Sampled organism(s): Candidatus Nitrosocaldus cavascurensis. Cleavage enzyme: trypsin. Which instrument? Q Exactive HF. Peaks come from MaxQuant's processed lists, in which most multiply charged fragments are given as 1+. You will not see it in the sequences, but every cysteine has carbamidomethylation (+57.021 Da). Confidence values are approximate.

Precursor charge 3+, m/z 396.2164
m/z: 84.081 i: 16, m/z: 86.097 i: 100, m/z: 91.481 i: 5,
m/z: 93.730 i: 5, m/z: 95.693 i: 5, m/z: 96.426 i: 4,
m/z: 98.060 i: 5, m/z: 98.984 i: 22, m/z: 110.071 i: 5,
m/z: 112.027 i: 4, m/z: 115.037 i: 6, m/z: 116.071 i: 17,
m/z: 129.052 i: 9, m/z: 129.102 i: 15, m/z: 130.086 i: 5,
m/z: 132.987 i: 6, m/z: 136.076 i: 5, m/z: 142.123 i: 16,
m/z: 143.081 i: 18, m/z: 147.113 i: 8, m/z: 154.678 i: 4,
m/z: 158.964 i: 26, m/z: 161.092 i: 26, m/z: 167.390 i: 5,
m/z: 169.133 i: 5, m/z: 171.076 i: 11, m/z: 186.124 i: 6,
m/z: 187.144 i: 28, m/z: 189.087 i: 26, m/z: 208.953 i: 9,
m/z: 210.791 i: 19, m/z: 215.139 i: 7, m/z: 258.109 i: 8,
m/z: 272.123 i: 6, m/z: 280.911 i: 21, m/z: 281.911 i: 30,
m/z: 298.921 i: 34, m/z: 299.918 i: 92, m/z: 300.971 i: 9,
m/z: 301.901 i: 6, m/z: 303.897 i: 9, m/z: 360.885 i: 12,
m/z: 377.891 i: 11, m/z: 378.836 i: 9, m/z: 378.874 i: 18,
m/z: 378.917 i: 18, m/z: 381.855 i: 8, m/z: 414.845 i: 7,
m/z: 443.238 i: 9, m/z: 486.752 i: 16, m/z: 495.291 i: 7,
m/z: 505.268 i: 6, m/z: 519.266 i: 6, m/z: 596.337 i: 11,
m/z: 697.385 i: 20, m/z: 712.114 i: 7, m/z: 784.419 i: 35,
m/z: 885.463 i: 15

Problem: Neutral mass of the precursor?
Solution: From (m/z − 1.00728) × 3 we get 1185.627 Da.

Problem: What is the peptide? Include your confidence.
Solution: LTSTSTTGKYK, probability 99%

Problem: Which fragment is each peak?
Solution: immonium K-17 (84.081), immonium L/I (86.097), y1-18 (129.102), y1-17 (130.086), immonium Y (136.076), y1 (147.113), a2 (187.144), b2 (215.139), y8^2 (443.238), y9^2 (486.752), y4 (495.291), y5 (596.337), y6 (697.385), y7 (784.419), y8 (885.463)

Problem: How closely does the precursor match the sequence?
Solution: Calculated m/z: 396.2153; error: +2.7 ppm.

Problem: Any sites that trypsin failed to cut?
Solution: 1 (after K9).

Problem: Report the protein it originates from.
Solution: Peptide/opine/nickel ABC uptake transporter, substrate-binding protein (NCAV_0776, A0A2K5AQR5), residues 811 to 821.

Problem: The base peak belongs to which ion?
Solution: m/z: 86.097 | Ion: immonium L/I | Description: the immonium ion of leucine or isoleucine